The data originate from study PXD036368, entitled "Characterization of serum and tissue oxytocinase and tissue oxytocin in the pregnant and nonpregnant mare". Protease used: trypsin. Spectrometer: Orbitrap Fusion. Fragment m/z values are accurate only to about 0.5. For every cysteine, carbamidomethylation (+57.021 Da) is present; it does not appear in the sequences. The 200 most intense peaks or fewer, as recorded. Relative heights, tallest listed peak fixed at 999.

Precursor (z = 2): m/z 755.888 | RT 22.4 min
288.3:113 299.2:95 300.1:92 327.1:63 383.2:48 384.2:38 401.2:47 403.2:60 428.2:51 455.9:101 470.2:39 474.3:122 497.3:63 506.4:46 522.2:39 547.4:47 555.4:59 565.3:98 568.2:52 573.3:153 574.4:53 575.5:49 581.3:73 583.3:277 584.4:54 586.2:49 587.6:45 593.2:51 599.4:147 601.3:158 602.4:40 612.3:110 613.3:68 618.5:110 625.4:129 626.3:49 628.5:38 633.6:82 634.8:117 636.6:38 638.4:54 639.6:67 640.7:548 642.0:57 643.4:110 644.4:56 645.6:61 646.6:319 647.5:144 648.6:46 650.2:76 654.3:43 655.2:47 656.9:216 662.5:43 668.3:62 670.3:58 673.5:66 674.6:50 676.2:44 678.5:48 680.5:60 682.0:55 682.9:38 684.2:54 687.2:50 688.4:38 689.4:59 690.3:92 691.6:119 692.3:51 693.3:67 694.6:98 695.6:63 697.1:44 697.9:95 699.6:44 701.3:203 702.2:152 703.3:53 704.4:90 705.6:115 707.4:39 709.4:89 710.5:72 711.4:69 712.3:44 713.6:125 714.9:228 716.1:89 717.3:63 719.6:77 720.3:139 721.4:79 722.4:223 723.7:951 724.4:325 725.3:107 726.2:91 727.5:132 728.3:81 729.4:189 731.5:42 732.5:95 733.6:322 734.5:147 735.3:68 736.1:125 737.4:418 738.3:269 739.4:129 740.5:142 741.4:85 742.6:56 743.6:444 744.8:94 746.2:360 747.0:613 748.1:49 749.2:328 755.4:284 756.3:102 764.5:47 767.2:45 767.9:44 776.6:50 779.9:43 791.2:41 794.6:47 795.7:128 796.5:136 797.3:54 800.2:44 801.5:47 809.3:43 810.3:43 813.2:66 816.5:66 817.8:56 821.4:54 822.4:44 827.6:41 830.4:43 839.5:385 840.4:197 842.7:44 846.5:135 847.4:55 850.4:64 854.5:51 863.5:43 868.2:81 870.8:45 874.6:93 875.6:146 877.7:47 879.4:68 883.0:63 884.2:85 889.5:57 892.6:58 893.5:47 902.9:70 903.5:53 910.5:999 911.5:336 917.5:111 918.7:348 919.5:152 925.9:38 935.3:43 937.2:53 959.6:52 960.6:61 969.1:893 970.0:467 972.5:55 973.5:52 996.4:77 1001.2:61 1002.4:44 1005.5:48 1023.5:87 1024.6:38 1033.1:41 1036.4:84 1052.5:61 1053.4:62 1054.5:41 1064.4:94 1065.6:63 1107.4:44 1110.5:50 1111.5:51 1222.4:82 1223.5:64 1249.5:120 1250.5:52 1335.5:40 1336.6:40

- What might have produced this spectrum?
  TPDSSLPGLHM[Oxidation]LAR, very high

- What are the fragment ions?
  b4-H2O at 383.2; b4 at 401.2; y8^2+ at 455.9; b5-H2O at 470.2; y4 at 506.4; a6 at 573.3; b6-H2O at 583.3; b6-H2O isotope at 584.4; y11^2+ at 599.4; b6 at 601.3; b6 isotope at 602.4; y5-H2O at 625.4; y5 at 643.4; y5 isotope at 644.4; y12^2+ at 656.9; y13^2+ at 705.6; b8-H2O at 737.4; prec-H2O^2+ at 747.0; y8 at 910.5; y8 isotope at 911.5; b10 at 1005.5; y9 at 1023.5; y9 isotope at 1024.6

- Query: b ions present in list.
  b4, b6 and b10.

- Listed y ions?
  y4, y5, y8, y9, y11, y12 and y13.